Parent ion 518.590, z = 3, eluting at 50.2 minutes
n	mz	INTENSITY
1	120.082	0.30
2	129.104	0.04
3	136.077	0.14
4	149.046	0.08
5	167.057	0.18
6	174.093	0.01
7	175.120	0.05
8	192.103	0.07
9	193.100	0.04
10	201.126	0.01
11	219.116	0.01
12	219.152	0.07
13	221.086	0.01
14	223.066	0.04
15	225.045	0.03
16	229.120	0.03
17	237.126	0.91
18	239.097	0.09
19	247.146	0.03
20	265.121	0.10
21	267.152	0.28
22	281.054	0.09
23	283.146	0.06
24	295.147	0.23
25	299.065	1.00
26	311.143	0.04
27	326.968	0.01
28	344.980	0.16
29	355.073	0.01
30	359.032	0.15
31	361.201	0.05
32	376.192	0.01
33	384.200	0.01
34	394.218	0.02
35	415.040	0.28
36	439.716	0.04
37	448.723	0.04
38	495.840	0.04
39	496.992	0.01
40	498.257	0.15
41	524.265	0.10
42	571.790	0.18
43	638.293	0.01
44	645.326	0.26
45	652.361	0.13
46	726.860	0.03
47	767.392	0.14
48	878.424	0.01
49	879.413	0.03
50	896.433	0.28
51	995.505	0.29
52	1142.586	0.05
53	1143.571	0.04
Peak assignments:
175.120 → y1 +R
361.201 → y2 +W
524.265 → y3 +Y
652.361 → y4 +K
767.392 → y5 +D
384.200 → y5²⁺
896.433 → y6 +E
448.723 → y6²⁺
995.505 → y7 +V
498.257 → y7²⁺
571.790 → y8²⁺ +F
645.326 → y9²⁺ +F
726.860 → y10²⁺ +Y
265.121 → b2 +TY
878.424 → y6-H2O
879.413 → y6-NH3
439.716 → y6-H2O²⁺
237.126 → a2
201.126 → int. VE-CO
219.152 → int. FV-CO
229.120 → int. VE
247.146 → int. FV
267.152 → int. FF-CO
283.146 → int. YF-CO
295.147 → int. FF
311.143 → int. YF
376.192 → int. FVE
394.218 → int. FFV
120.082 → immonium F
136.077 → immonium Y
First choice: TYFFVEDKYWR, very high
Molecular formula: C77H100N16O19 | Calculated mass: 1552.7351 Da | Bonds covered: 10 of 10 | Species: Homo sapiens | Measured neutral mass: 1552.748 Da | Residues whose order the peaks leave open: none

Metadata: The specimen is from Homo sapiens. Protein cleavage by trypsin. The method of fragmentation was HCD.